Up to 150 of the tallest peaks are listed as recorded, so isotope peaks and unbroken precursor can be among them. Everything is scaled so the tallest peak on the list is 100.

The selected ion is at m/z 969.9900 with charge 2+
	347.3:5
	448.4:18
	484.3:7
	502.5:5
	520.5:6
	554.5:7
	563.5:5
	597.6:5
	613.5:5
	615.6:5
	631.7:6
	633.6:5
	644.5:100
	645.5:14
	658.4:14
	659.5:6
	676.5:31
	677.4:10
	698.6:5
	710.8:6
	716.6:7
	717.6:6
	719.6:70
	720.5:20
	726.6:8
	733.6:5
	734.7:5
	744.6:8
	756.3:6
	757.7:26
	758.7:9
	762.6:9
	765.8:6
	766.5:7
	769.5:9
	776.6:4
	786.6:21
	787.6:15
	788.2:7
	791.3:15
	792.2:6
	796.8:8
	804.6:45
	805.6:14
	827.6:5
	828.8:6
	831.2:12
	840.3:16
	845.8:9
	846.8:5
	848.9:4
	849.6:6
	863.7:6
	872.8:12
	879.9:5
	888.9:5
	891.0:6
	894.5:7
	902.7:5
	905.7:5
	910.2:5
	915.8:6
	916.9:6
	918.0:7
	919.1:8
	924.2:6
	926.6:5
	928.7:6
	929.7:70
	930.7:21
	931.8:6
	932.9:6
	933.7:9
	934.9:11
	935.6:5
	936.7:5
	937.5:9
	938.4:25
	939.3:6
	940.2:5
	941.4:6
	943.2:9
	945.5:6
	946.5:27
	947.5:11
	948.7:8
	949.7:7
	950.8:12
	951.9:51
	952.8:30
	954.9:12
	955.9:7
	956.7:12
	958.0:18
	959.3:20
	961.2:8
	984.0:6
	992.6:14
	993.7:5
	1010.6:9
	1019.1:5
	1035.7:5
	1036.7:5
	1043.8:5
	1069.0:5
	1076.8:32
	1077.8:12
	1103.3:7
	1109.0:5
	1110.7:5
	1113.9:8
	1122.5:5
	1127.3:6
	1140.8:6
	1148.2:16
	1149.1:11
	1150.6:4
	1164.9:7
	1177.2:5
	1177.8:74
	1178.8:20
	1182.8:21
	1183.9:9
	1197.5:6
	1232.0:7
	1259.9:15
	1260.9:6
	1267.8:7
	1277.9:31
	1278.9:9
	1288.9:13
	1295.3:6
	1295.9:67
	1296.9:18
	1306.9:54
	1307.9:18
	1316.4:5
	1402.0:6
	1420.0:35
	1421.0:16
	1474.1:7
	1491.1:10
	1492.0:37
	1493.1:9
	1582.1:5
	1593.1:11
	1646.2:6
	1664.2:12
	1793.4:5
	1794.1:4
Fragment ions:
644.5: y6
1177.8: y11
929.7: y9
1295.9: b12
1306.9: y12
1492.0: b14
1420.0: y13
1076.8: y10
1277.9: b12-H2O
757.7: y7
930.7: y9 isotope
1182.8: b11
1178.8: y11 isotope
1307.9: y12 isotope
1296.9: b12 isotope
448.4: y4
840.3: y16^2
1421.0: y13 isotope
645.5: y6 isotope
992.6: b9-H2O
1077.8: y10 isotope
1664.2: b16
872.8: y8
1593.1: b15
1491.1: y14
1010.6: b9
762.6: b7
1278.9: b12-H2O isotope
1183.9: b11 isotope
758.7: y7 isotope
1493.1: b14 isotope
845.8: b8-H2O
796.8: y15^2
961.2: parent-H2O^2
744.6: b7-H2O
1164.9: b11-H2O
863.7: b8
520.5: b5
1402.0: y13-H2O
615.6: b6-H2O
502.5: b5-H2O
993.7: b9-H2O isotope
633.6: b6
846.8: b8-H2O isotope
Rank 1: FLSTALETM(+15.99)GDLPVTAEK (prob. 99%)
Mods: oxidation on M9
Mass error: -0.1 ppm
Matched intensity: 47%
Backbone bonds with an ion: 14 of 17
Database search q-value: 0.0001

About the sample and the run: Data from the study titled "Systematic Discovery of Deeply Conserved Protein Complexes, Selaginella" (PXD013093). Source species: Selaginella moellendorffii. Experimental condition: run type: fraction series; material: green tissue; extract: native protein extract, size exclusion chromatography; fraction: SEC fraction 20. The digesting enzyme was trypsin. Instrument of acquisition: Orbitrap Fusion Lumos. Low-resolution MS/MS; allow 0.5 m/z on fragment masses.